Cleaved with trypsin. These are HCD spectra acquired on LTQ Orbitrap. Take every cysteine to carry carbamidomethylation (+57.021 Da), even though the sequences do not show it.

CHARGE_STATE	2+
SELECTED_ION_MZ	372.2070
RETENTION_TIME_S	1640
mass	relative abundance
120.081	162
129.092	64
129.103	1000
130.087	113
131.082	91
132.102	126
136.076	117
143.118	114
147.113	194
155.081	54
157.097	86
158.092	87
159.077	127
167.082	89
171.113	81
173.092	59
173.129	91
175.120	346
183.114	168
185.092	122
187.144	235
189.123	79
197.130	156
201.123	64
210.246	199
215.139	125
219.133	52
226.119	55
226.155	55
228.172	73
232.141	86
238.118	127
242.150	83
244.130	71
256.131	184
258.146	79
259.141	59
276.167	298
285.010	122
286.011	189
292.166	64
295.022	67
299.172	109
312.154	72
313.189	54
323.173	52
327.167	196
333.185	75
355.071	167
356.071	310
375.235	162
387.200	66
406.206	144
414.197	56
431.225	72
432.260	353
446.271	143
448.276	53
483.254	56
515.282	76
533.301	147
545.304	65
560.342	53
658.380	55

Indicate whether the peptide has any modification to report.
Yes. Present: cyclisation to pyroglutamate on the N-terminus.

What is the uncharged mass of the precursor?
742.399 Da, the result of (m/z minus 1.00728) times 2.

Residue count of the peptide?
7 residues in total.

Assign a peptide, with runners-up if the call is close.
(-17.03)-QVTGVTR - firm

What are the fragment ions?
175.12: y1
276.17: y2
375.24: y3
432.26: y4
533.30: y5
312.15: b3
158.09: y1-NH3
259.14: y2-NH3
258.15: y5-H2O(2+)
183.11: a2

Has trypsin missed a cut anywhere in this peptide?
The peptide contains none.

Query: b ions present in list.
b3.

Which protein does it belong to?
Nascent polypeptide-associated complex subunit alpha (NACA, Q13765), residues 87 to 93; it is shared, with other genes numbering 2.